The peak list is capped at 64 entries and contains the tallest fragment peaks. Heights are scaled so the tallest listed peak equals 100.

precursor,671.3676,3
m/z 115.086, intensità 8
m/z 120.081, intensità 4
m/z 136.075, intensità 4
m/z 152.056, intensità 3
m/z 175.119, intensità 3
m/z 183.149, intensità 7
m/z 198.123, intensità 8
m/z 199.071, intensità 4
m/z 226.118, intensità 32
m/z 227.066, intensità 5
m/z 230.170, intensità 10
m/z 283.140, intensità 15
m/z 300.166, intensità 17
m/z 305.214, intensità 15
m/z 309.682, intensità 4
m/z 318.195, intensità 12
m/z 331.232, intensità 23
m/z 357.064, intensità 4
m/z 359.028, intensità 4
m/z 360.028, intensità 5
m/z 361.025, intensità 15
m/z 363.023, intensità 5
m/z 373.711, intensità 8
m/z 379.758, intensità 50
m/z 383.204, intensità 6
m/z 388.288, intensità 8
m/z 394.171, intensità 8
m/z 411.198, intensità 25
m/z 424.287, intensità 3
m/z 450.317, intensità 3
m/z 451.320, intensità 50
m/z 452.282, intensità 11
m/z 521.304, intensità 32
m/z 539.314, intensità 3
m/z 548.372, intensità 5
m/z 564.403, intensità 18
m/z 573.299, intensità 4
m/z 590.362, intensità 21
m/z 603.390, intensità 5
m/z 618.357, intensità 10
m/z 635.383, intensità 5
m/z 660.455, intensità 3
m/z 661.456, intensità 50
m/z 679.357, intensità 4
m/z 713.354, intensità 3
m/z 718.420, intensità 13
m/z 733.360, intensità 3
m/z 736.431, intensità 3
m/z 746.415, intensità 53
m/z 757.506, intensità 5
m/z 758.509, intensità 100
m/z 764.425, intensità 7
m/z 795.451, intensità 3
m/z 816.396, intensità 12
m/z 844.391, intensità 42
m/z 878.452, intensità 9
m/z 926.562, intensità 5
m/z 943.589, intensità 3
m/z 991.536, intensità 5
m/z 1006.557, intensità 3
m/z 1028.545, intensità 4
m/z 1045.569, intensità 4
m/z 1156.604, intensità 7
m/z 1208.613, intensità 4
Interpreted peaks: 451.320 y1 +K[TMTpro], 564.403 y2 +L, 661.456 y3 +P, 331.232 y3²⁺, 758.509 y4 +P, 379.758 y4²⁺, 943.589 y6 +GQ, 452.282 b1 +[TMTpro]-F, 844.391 b4 +S[Phospho]PQ, 926.562 y6-NH3, 521.304 b2-H3PO4, 618.357 b3-H3PO4, 746.415 b4-H3PO4, 1028.545 b7-H3PO4, 1156.604 b8-H3PO4, 424.287 a1, 816.396 a4, 198.123 int. PQ-CO, 226.118 int. PQ, 283.140 int. PQG, 411.198 int. QPQG, 120.081 immonium F, 305.214 tag ion
ID: [TMTpro]-FS[Phospho]PQPQGQPPLK[TMTpro] 0.99
Modified residues: a TMTpro tag on the N-terminus, phosphorylation on S2 and a TMTpro tag on K12; Formula: C77[13C]14H145N18[15N]4O26P; Calculated mass: 2011.0789 Da; Share of listed intensity explained: 69%; Backbone bonds with an ion: 7 of 11; Residues the ladder does not order: S2-Q4, P5-Q6, G7-Q8

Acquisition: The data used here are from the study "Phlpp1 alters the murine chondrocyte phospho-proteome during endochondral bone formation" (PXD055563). Derived from Mus musculus. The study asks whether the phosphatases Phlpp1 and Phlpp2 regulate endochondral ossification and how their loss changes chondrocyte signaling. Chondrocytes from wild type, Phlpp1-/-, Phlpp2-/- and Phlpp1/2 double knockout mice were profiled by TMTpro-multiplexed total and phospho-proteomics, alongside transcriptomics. Recorded for this sample: material: chondrocytes; extract: phosphopeptide enriched (Fe-NTA); fraction: 03. Proteins were cut into peptides with trypsin. For these measurements the instrument was Orbitrap Fusion Lumos.